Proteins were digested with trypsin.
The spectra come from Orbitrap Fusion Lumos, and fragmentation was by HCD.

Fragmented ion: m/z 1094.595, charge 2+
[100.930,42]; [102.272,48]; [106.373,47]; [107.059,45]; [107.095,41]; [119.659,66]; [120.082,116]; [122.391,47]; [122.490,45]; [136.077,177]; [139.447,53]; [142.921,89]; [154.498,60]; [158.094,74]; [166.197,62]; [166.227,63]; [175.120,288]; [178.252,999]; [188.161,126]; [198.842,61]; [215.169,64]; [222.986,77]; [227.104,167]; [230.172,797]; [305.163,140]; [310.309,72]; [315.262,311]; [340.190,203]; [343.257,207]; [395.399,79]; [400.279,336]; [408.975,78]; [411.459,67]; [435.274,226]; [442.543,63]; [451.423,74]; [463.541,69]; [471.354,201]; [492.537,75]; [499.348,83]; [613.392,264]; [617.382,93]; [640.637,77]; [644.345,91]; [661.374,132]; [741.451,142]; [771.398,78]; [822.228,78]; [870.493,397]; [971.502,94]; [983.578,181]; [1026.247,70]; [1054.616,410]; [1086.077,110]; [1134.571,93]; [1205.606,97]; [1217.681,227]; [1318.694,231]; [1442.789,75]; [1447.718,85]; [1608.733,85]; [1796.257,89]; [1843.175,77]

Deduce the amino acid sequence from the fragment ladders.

Neutral mass 2187.175 Da (precursor m/z 1094.595, 2+).

From the C-terminus, the y series, with water plus one proton (19.018) as its origin:
y1 175.120: +156.102 = R
y3 435.274: +260.154 = a gap that fits F + L/I (order open)
y5 661.374: +226.100 = a gap that fits E + P (order open)
y7 971.502: +310.128 = a gap that fits F + Y (order open)
y8 1134.571: +163.069 = Y
y9 1205.606: +71.035 = A
y10 1318.694: +113.088 = L/I
From the last y ion to the intact peptide (MH+): 869.49 = a stretch that the mass alone does not identify

We read the b series from the N-terminus, starting from a proton (1.007):
b1 343.257: +342.250 = L/I with the terminal +229.16
b2 400.279: +57.022 = G
b3 499.348: +99.069 = V
b4 613.392: +114.044 = N
b5 741.451: +128.059 = Q
b6 870.493: +129.042 = E
b7 983.578: +113.085 = L/I
b8 1054.616: +71.038 = A
b9 1217.681: +163.065 = Y

From these steps alone: [+229.1629]-LGVNQELAY[310.128 Da][226.100 Da][260.154 Da]R. Each L may be isoleucine.

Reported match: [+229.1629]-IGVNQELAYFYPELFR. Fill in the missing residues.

FY accounts for the 310.128 gap (calc. 310.132).
PE accounts for the 226.100 gap (calc. 226.095).
LF accounts for the 260.154 gap (calc. 260.152).
Whole peptide: calculated 2187.157 Da, measured 2187.175.

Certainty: near certain
Fragment matches:
ion	m/z
y1 +R	175.120
y3 +LF	435.274
y5 +PE	661.374
y7 +FY	971.502
y8 +Y	1134.571
y9 +A	1205.606
y10 +L	1318.694
b1 +[+229.1629]-I	343.257
b2 +G	400.279
b3 +V	499.348
b4 +N	613.392
b5 +Q	741.451
b6 +E	870.493
b7 +L	983.578
b8 +A	1054.616
b9 +Y	1217.681
y1-NH3	158.094
y2-NH3	305.163
y5-NH3	644.345
a1	315.262
a3	471.354
parent-NH3++	1086.077
int(PE)	227.104
int(PEL)	340.190
immonium F	120.082
immonium Y	136.077
intact tag	230.172